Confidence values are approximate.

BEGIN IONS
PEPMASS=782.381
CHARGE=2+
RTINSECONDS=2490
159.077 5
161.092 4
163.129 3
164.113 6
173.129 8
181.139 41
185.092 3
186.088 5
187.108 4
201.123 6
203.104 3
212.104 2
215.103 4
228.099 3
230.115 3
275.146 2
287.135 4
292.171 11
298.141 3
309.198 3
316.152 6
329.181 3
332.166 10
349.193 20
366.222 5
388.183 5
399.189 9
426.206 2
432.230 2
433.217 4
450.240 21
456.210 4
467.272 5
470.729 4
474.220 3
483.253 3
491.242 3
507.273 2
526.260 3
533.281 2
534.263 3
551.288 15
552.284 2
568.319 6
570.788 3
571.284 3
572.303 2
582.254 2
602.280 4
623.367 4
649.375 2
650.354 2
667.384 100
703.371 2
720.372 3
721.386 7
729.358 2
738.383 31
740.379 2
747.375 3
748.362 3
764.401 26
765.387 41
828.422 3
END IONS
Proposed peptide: TVQTAAANAASTAASSAA
Confidence: 60%
Observed mass: 1562.747 Da
Annotation: a2 = 173.129 | b2 = 201.123 | y5-H2O = 388.183 | y2 = 161.092 | b3 = 329.181 | y3-H2O = 230.115 | b9 = 828.422 | b5-H2O = 483.253 | b6 = 572.303

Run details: The specimen is from Homo sapiens. The sample: strain: HAP1; material: cells; dose: 5 µM; time: 4 hours; extract: diGly (ubiquitin remnant) peptide enrichment. Digest: trypsin. Acquisition: HCD on Q Exactive Plus.